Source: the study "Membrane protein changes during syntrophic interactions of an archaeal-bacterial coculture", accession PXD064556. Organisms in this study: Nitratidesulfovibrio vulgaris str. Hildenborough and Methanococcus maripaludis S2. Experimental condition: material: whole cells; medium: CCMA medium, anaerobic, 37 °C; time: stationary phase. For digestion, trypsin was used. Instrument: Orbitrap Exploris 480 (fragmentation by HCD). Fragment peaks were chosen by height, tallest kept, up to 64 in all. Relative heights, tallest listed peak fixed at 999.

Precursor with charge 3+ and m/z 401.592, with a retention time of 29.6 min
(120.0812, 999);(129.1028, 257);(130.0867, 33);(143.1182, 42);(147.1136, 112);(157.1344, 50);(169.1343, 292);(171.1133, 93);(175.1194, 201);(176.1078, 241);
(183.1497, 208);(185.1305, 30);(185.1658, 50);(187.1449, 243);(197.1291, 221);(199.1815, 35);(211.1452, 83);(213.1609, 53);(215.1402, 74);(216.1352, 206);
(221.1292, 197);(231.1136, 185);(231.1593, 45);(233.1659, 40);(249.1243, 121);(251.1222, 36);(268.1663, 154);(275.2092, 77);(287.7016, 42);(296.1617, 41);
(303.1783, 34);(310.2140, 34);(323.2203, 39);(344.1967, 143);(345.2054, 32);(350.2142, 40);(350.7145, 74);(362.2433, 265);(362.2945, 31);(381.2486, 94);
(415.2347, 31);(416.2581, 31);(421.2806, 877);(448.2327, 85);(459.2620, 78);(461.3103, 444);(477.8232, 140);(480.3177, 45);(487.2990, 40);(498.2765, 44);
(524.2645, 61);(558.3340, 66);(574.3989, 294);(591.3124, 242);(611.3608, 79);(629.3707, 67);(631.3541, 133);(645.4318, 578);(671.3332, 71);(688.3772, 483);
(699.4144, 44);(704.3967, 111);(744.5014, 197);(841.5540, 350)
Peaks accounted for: 147.1136 is y1, 275.2092 is y2, 362.2433 is y3, 461.3103 is y4, 231.1593 is y4^2, 574.3989 is y5, 287.7016 is y5^2, 645.4318 is y6, 323.2203 is y6^2, 744.5014 is y7, 841.5540 is y8, 421.2806 is y8^2, 477.8232 is y9^2, 249.1243 is b2, 459.2620 is b4, 558.3340 is b5, 629.3707 is b6, 129.1028 is y1-H2O, 130.0867 is y1-NH3, 231.1136 is b2-H2O, 344.1967 is b3-H2O, 611.3608 is b6-H2O, 221.1292 is a2, 143.1182 is internal-VA-CO, 157.1344 is internal-AL-CO, 169.1343 is internal-PV-CO, 171.1133 is internal-VA, 183.1497 is internal-LP-CO, 185.1305 is internal-AL, 185.1658 is internal-LV-CO, 187.1449 is internal-TL-CO, 197.1291 is internal-PV, 211.1452 is internal-LP, 213.1609 is internal-LV, 215.1402 is internal-TL, 216.1352 is internal-SK, 268.1663 is internal-PVA, 310.2140 is internal-LPV, 381.2486 is internal-LPVA, 480.3177 is internal-PVALV, 120.0812 is imm. F
Putative IDs:
1) FTLPVALVSKK (confidence 99%)
Modified residues: none
Chemical formula: C58H99N13O14
Explained intensity: 78%
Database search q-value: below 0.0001
Protein match: F420-non-reducing hydrogenase subunit (vhuG, Q6LWL4)
Species: Methanococcus maripaludis
Observed mass: 1201.754 Da
Order not fixed by the main ion series: F1-T2